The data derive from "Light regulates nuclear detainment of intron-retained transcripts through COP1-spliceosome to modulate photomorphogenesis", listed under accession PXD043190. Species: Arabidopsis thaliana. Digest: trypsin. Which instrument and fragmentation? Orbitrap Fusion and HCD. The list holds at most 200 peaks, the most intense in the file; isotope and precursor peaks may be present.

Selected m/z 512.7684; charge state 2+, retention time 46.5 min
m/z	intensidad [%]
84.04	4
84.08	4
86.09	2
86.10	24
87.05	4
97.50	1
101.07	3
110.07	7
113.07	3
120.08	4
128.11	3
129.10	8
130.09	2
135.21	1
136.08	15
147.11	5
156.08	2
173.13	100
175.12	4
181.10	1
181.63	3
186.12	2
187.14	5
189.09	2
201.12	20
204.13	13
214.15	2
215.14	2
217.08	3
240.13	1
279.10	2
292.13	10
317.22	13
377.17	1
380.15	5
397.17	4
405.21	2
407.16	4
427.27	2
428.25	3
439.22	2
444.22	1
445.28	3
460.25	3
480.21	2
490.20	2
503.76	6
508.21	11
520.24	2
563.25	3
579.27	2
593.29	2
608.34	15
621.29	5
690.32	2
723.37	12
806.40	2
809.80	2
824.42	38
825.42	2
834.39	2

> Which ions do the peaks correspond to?
147.11  y1
204.13  y2
317.22  y3
445.28  y4
608.34  y5
723.37  y6
824.42  y7
201.12  b2
129.10  y1-H2O
130.09  y1-NH3
186.12  y2-H2O
427.27  y4-H2O
428.25  y4-NH3
806.40  y7-H2O
460.25  y8-H2O²⁺
173.13  a2
503.76  parent-H2O²⁺
187.14  internal-LT-CO
189.09  internal-TD-CO
215.14  internal-LT
217.08  internal-TD
279.10  internal-DY
292.13  internal-YQ
380.15  internal-TDY
405.21  internal-YQI
407.16  internal-DYQ
508.21  internal-TDYQ
520.24  internal-DYQI
84.04  Imm-Q-NH3
84.08  Imm-K-NH3
86.10  Imm-L/I
101.07  Imm-Q
136.08  Imm-Y
825.42  y7 isotope

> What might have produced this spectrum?
#1 SLTDYQIGK (confidence 0.99)

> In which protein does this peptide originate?
Myosin-5 (XI-1, Q39160), residues 703 to 711 (shared; other genes: 3).

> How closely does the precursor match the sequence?
Calculated m/z: 512.7691; error: -1.4 ppm.

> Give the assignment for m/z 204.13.
The ion observed at m/z 204.13 is y2. It represents the last 2 residues (GK), charge 1+.

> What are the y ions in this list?
y1, y2, y3, y4, y5, y6 and y7.